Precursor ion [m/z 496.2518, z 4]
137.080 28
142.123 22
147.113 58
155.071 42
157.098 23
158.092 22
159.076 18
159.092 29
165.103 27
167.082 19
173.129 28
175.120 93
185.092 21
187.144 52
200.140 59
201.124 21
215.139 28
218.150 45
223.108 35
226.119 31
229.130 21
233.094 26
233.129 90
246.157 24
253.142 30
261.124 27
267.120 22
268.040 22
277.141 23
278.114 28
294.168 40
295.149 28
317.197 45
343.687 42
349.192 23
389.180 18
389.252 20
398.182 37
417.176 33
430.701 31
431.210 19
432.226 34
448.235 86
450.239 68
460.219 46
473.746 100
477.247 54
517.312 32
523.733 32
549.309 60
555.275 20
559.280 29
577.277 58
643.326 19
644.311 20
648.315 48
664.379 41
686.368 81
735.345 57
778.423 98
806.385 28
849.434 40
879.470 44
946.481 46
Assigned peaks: y1 = 175.12 | y5 = 559.28 | y8++ = 430.70 | y10++ = 523.73 | b2 = 201.12 | y1-NH3 = 158.09 | a2 = 173.13 | Imm-W = 159.09
Match: LSIHGELWDAVSDTPADR (confidence 0.55)
Neutral mass: 1980.978 Da

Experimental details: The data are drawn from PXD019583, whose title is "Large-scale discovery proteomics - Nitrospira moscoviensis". The sample under study is from Nitrospira moscoviensis. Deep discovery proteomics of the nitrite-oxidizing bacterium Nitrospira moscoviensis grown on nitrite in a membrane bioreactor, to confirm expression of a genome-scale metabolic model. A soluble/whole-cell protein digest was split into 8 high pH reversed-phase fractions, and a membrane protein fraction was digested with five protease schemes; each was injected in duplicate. Conditions of this sample: strain: M-1; genome: NZ_CP011801.1; material: cells; medium: NOB mineral salts medium with nitrite; setting: membrane bioreactor, steady state; extract: membrane protein fraction (DDM solubilised). The protease here was trypsin. Spectra were acquired on Q Exactive.